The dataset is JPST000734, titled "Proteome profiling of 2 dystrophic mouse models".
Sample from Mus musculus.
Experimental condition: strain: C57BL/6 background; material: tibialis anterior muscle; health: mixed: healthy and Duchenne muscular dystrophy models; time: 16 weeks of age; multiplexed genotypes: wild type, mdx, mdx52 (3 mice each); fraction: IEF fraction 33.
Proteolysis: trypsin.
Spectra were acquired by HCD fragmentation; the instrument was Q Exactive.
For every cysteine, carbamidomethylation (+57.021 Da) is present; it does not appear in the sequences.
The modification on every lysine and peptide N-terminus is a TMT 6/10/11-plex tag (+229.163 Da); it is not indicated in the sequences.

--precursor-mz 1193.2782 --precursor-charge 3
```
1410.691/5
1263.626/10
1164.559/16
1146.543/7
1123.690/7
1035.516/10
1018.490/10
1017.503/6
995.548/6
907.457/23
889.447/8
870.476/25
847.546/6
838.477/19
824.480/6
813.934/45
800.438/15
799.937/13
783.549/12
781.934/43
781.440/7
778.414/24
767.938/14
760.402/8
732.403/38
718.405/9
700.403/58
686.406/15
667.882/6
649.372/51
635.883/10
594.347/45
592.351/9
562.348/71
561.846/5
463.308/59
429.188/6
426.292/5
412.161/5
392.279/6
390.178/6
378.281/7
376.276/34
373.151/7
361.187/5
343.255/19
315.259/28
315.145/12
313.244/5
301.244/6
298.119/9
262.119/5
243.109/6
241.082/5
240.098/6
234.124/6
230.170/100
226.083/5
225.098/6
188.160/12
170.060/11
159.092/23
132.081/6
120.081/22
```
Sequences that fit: {"IM(+15.99)KPQDFEYIWQNFVEQEEGESK": 0.99}
Modifications: oxidation on M2
Formula: C154[13C]12H248N33[15N]3O49S
Calculated mass: 3576.8055 Da
Precursor mass error: +2.0 ppm
Intensity explained: 65%
Cleavages seen: 17 of 22
Protein match: C->U-editing enzyme APOBEC-2 (Apobec2, Q9WV35)
Residues the ladder does not order: M2-K3, P4-D6, W11-N13
Peak assignments:
```
1410.691/5 = y10
1263.626/10 = y9
1164.559/16 = y8
1146.543/7 = y8-H2O
1123.690/7 = b6-CH4SO
1035.516/10 = y7
1018.490/10 = y7-NH3
1017.503/6 = y7-H2O
995.548/6 = none
907.457/23 = y6
889.447/8 = y6-H2O
870.476/25 = b10++
847.546/6 = b3
838.477/19 = none
824.480/6 = none
813.934/45 = b9++
800.438/15 = none
799.937/13 = none
783.549/12 = b3-CH4SO
781.934/43 = none
781.440/7 = none
778.414/24 = y5
767.938/14 = none
760.402/8 = y5-H2O
732.403/38 = b8++
718.405/9 = none
700.403/58 = none
686.406/15 = none
667.882/6 = b7++
649.372/51 = y4
635.883/10 = none
594.347/45 = b6++
592.351/9 = y3
562.348/71 = none
561.846/5 = none
463.308/59 = y2
429.188/6 = internal WQN
426.292/5 = b2-CH4SO
412.161/5 = none
392.279/6 = none
390.178/6 = internal QNF
378.281/7 = none
376.276/34 = y1
373.151/7 = none
361.187/5 = internal NFV
343.255/19 = b1
315.259/28 = a1
315.145/12 = internal WQ
313.244/5 = none
301.244/6 = none
298.119/9 = none
262.119/5 = internal NF
243.109/6 = internal QN
241.082/5 = none
240.098/6 = none
234.124/6 = internal NF-CO
230.170/100 = whole tag
226.083/5 = none
225.098/6 = none
188.160/12 = none
170.060/11 = none
159.092/23 = immonium W
132.081/6 = none
120.081/22 = immonium F
```